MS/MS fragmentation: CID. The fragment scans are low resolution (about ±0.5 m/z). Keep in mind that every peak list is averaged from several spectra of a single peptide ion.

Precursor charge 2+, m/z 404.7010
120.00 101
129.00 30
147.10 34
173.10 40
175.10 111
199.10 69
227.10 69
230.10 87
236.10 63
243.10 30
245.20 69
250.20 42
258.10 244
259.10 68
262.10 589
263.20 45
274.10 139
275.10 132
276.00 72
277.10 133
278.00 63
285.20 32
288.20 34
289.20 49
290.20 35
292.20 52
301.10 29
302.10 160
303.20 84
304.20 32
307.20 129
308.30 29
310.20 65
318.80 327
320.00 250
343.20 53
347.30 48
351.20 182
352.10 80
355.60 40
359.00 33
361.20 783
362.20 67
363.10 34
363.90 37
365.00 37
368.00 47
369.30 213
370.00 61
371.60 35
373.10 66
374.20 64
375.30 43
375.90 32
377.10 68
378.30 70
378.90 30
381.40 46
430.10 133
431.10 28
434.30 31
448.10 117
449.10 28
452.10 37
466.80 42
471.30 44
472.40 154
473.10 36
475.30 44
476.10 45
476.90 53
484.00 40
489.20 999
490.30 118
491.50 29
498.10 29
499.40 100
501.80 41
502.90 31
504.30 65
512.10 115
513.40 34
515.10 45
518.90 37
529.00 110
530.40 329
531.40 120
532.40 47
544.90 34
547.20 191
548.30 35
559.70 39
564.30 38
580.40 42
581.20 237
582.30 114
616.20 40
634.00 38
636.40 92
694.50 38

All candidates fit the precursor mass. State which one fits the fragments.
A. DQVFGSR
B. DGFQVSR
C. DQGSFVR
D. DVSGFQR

B = DGFQVSR. b and y ions that find a matching peak: 8 for A, 13 for B, 5 for C and 6 for D.

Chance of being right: 99%
Fragment assignments: 120.00 imm(F), 173.10 b2, 175.10 y1, 262.10 y2, 302.10 b3-H2O, 318.80 y5²⁺, 343.20 y3-H2O, 361.20 y3, 362.20 y3 isotope, 430.10 b4-H2O, 448.10 b4, 449.10 b4 isotope, 489.20 y4, 490.30 y4 isotope, 547.20 b5, 548.30 b5 isotope, 616.20 b6-H2O, 636.40 y5